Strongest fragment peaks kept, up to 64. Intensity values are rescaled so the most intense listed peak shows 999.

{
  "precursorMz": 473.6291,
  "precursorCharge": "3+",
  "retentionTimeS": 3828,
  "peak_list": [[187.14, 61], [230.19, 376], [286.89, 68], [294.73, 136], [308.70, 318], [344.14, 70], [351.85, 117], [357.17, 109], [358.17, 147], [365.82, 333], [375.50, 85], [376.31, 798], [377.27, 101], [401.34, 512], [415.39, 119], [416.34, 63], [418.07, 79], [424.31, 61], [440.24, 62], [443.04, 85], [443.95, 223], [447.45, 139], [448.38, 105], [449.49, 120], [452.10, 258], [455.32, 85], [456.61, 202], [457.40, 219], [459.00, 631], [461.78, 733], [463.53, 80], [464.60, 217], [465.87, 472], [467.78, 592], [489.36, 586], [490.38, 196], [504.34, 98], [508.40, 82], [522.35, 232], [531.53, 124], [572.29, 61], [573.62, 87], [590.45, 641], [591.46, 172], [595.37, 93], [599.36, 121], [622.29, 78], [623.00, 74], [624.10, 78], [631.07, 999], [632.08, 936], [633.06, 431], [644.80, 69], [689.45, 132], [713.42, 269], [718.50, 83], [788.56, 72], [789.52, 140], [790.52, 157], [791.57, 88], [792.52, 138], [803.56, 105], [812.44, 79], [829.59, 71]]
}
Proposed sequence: [TMT6plex]-RTENVTLK[TMT6plex]
Match confidence: 0.99
Measured neutral mass: 1417.865 Da; Order not fixed by the main ion series: R1-E3
Assignments: 376.31 [y1], 590.45 [y3], 467.78 [parent-H2O³⁺], 489.36 [y2], 465.87 [b6²⁺], 365.82 [b4²⁺], 308.70 [b3²⁺], 522.35 [b7²⁺], 490.38 [y2+i], 591.46 [y3+i], 358.17 [a1 or y1-H2O], 689.45 [y4], 599.36 [b3-NH3], 415.39 [b5²⁺], 803.56 [y5], 377.27 [y1+i], 812.44 [b5-NH3], 829.59 [b5], 572.29 [y3-H2O]

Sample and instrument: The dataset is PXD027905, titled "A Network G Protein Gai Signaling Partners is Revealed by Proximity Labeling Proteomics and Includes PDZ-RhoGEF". Taxonomy: Homo sapiens. The proteins had been digested by trypsin. Acquisition: CID on Orbitrap Fusion. Low-resolution MS/MS; allow 0.5 m/z on fragment masses.